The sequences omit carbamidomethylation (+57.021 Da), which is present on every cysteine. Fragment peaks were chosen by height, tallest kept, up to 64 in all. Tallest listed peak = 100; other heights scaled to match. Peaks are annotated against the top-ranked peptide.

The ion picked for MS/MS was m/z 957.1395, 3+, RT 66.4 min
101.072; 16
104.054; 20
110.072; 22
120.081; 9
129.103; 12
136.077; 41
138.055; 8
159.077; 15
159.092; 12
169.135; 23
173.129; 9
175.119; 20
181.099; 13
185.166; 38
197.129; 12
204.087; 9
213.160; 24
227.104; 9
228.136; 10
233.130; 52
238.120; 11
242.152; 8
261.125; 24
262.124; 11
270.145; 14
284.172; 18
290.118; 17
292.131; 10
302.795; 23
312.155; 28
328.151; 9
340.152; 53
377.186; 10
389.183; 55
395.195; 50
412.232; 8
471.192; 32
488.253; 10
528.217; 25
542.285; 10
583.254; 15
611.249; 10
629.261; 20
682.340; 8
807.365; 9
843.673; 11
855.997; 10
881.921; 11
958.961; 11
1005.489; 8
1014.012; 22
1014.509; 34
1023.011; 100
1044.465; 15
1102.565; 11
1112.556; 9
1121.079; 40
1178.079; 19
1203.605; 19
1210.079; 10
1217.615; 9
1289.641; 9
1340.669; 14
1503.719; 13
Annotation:
ion	m/z
imm(Q)	101.07
imm(M)	104.05
imm(H)	110.07
imm(F)	120.08
y1-H2O	129.10
imm(Y)	136.08
internal GT	159.08
internal PV-CO	169.14
internal PV	197.13
internal PE	227.10
internal LQ	242.15
y2	284.17
internal MGT	290.12
a3	312.16
internal PET	328.15
b3	340.15
y3	412.23
b4	471.19
b5	528.22
internal PETTL	542.29
b6-H2O	611.25
b6	629.26
b8-H2O	807.37
y17-H2O++	1014.01
y17-NH3++	1014.51
y17++	1023.01
y9	1102.57
y19-NH3++	1112.56
y19++	1121.08
y10	1203.61
y11	1340.67
y12	1503.72
Assignment: [Gln->pyro-Glu]-QDIMGTPVPETTLYHTFQQSSLQHK
Confidence in the match: high
Mods: cyclisation to pyroglutamate on the N-terminus; Precursor error: +7.5 ppm; Precursor neutral mass: 2868.397 Da; Residues the ladder does not order: Q1-I3, P7-V8, P9-L13, F17-L22, H24-K25

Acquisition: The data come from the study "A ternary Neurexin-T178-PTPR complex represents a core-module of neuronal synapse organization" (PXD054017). Organisms in this study: Mus musculus and Rattus norvegicus. Digestion: trypsin. Fragmentation was done with HCD.